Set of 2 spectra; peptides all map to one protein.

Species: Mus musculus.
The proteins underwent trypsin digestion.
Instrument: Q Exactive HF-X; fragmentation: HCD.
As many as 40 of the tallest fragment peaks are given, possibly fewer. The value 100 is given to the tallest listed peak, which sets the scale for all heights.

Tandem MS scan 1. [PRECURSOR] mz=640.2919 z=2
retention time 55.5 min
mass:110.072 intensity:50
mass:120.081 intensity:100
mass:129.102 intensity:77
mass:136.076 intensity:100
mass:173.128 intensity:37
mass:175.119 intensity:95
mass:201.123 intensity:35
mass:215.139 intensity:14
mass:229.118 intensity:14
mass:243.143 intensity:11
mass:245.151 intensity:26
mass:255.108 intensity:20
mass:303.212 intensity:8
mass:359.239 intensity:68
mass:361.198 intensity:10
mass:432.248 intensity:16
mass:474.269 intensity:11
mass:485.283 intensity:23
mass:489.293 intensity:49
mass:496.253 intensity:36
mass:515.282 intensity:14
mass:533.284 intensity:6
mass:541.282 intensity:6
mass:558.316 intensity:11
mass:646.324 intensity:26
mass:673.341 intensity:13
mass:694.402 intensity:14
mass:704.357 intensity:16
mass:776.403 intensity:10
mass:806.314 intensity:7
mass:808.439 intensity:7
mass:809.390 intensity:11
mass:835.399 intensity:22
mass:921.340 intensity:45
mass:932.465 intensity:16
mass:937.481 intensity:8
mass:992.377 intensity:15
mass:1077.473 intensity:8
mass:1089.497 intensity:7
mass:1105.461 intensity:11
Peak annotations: 175.119: y1 | 359.239: y3 | 474.269: y4 | 496.253: y8(2+) | 704.357: y6 | 806.314: b6 | 835.399: y7 | 921.340: b7 | 992.377: b8 | 1077.473: a9 | 1089.497: y9-17 | 1105.461: b9
What it could be:
- [Acetyl]-MDRMTEDALR 0.99

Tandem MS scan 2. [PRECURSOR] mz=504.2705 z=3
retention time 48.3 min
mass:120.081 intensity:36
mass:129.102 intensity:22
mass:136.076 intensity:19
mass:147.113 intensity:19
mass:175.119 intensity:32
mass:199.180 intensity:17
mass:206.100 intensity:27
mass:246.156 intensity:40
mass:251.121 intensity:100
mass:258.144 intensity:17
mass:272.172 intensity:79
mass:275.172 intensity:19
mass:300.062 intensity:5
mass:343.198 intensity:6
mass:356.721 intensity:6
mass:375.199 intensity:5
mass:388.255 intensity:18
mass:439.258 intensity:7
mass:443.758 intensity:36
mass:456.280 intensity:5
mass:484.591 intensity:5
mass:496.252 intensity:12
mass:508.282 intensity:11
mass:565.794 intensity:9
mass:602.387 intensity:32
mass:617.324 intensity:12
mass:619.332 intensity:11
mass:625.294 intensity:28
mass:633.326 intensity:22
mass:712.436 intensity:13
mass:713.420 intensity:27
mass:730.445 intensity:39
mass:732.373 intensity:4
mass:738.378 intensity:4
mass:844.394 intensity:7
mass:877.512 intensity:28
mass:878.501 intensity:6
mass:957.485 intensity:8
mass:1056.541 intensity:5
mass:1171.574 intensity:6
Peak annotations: 175.119: y1 | 246.156: y2 | 375.199: y3 | 443.758: y7(2+) | 496.252: b4 | 508.282: y8(2+) | 565.794: y9(2+) | 617.324: y5 | 625.294: b5 | 633.326: b10(2+) | 738.378: b6
What it could be:
- [Gln->pyro-Glu]-QLRDELRLEEAR 0.99
Looks chimeric with: MFQTLIQK/2 at m/z 504.78, with 147.113: y1 | 275.172: y2 | 388.255: y3 | 602.387: y5 | 730.445: y6 | 877.512: y7

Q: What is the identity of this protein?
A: Transcriptional repressor p66-beta (Gatad2b, Q8VHR5).

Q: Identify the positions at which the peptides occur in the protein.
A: MDRMTEDALR (1-10), QLRDELRLEEAR (169-180).

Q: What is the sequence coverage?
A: They cover 4% of the protein, 22 of its 594 residues.